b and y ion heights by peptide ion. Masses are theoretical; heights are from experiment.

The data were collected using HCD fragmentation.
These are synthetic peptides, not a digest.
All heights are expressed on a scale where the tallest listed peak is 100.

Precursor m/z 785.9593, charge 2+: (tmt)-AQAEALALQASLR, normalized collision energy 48
mz:175.119; i:82; ann:y1 / mz:288.203; i:13; ann:y2 / mz:301.207; i:78; ann:b1 / mz:375.235; i:11; ann:y3 / mz:429.266; i:69; ann:b2
mz:446.272; i:12; ann:y4 / mz:500.303; i:36; ann:b3 / mz:574.331; i:6; ann:y5 / mz:629.346; i:85; ann:b4 / mz:687.415; i:5; ann:y6
mz:700.383; i:100; ann:b5 / mz:758.452; i:5; ann:y7 / mz:813.467; i:44; ann:b6 / mz:871.536; i:3; ann:y8 / mz:884.504; i:31; ann:b7
mz:942.573; i:11; ann:y9 / mz:997.588; i:4; ann:b8 / mz:1071.616; i:2; ann:y10 / mz:1142.653; i:4; ann:y11 / mz:1270.711; i:2; ann:y12

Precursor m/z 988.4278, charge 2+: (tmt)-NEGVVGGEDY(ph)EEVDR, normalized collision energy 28
mz:175.119; i:100; ann:y1 / mz:290.146; i:13; ann:y2 / mz:344.213; i:25; ann:b1 / mz:389.214; i:30; ann:y3 / mz:473.256; i:70; ann:b2
mz:518.257; i:13; ann:y4 / mz:530.277; i:17; ann:b3 / mz:629.346; i:67; ann:b4 / mz:728.414; i:75; ann:b5 / mz:785.435; i:20; ann:b6
mz:842.457; i:7; ann:b7 / mz:890.329; i:55; ann:y6 / mz:1005.356; i:13; ann:y7 / mz:1086.526; i:42; ann:b9 / mz:1191.420; i:11; ann:y9
mz:1248.442; i:43; ann:y10 / mz:1347.510; i:25; ann:y11 / mz:1458.599; i:11; ann:b11 / mz:1503.600; i:19; ann:y13 / mz:1801.737; i:24; ann:b14

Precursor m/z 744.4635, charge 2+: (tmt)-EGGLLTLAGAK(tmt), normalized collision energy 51
mz:359.213; i:39; ann:b1 / mz:376.276; i:22; ann:y1 / mz:416.234; i:29; ann:b2 / mz:447.313; i:8; ann:y2 / mz:473.256; i:100; ann:b3
mz:504.334; i:14; ann:y3 / mz:575.371; i:11; ann:y4 / mz:586.340; i:68; ann:b4 / mz:688.456; i:4; ann:y5 / mz:699.424; i:30; ann:b5
mz:789.503; i:2; ann:y6 / mz:800.472; i:14; ann:b6 / mz:913.556; i:2; ann:b7

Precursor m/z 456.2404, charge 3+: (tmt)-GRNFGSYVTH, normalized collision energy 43
mz:156.077; i:100; ann:y1 / mz:222.150; i:4; ann:b2++ / mz:257.124; i:9; ann:y2 / mz:279.172; i:5; ann:b3++ / mz:287.192; i:2; ann:b1
mz:381.216; i:9; ann:b5++ / mz:424.732; i:28; ann:b6++ / mz:443.293; i:3; ann:b2 / mz:506.264; i:11; ann:b7++ / mz:555.798; i:2; ann:b8++
mz:761.426; i:4; ann:b5 / mz:848.458; i:14; ann:b6 / mz:1011.521; i:7; ann:b7

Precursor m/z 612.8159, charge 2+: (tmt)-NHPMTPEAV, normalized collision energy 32
mz:118.086; i:5; ann:y1 / mz:189.123; i:11; ann:y2 / mz:318.166; i:4; ann:y3 / mz:344.213; i:14; ann:b1 / mz:355.186; i:18; ann:b4++
mz:405.710; i:44; ann:b5++ / mz:415.219; i:72; ann:y4 / mz:454.237; i:5; ann:b6++ / mz:481.272; i:100; ann:b2 / mz:516.266; i:15; ann:y5
mz:518.758; i:71; ann:b7++ / mz:554.276; i:38; ann:b8++ / mz:578.325; i:6; ann:b3 / mz:709.365; i:49; ann:b4 / mz:744.360; i:6; ann:y7
mz:810.413; i:64; ann:b5 / mz:1036.508; i:6; ann:b7 / mz:1107.545; i:2; ann:b8

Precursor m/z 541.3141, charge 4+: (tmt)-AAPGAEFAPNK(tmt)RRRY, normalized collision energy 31
mz:182.081; i:20; ann:y1 / mz:338.182; i:4; ann:y2 / mz:372.244; i:28; ann:b2 / mz:479.619; i:100; ann:y9+++ / mz:522.634; i:16; ann:y10+++
mz:526.319; i:44; ann:b4 / mz:546.313; i:8; ann:y11+++ / mz:556.991; i:8; ann:b12+++ / mz:597.356; i:28; ann:b5 / mz:597.671; i:20; ann:y13+++
mz:609.025; i:24; ann:b13+++ / mz:609.873; i:20; ann:y7++ / mz:621.350; i:12; ann:y14+++ / mz:645.391; i:16; ann:y8++ / mz:718.925; i:16; ann:y9++
mz:726.398; i:36; ann:b6 / mz:783.447; i:8; ann:y10++ / mz:847.476; i:4; ann:y12++ / mz:896.002; i:4; ann:y13++

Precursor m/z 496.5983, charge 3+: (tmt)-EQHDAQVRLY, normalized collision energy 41
mz:182.081; i:7; ann:y1 / mz:295.165; i:8; ann:y2 / mz:312.669; i:23; ann:b3++ / mz:359.213; i:100; ann:b1 / mz:370.182; i:55; ann:b4++
mz:405.701; i:14; ann:b5++ / mz:451.266; i:12; ann:y3 / mz:469.730; i:8; ann:b6++ / mz:550.335; i:25; ann:y4 / mz:624.330; i:7; ann:b3
mz:678.393; i:29; ann:y5 / mz:739.357; i:12; ann:b4 / mz:749.430; i:67; ann:y6 / mz:810.394; i:4; ann:b5 / mz:864.457; i:50; ann:y7
mz:1001.516; i:4; ann:y8

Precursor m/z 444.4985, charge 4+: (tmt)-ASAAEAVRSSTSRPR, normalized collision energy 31
mz:175.119; i:35; ann:y1 / mz:258.156; i:5; ann:y4++ / mz:272.172; i:12; ann:y2 / mz:301.207; i:7; ann:b1 / mz:372.879; i:100; ann:y10+++
mz:388.239; i:21; ann:b2 / mz:395.712; i:11; ann:y7++ / mz:415.893; i:4; ann:y11+++ / mz:439.573; i:4; ann:y12+++ / mz:459.276; i:65; ann:b3
mz:493.285; i:10; ann:b8++ / mz:530.314; i:62; ann:b4 / mz:534.292; i:17; ann:b14+++ / mz:558.815; i:14; ann:y10++ / mz:580.317; i:9; ann:b10++
mz:623.337; i:15; ann:y11++ / mz:630.841; i:8; ann:b11++ / mz:658.855; i:12; ann:y12++ / mz:659.356; i:74; ann:b5 / mz:674.357; i:6; ann:b12++
mz:694.374; i:15; ann:y13++ / mz:730.393; i:18; ann:b6 / mz:737.890; i:28; ann:y14++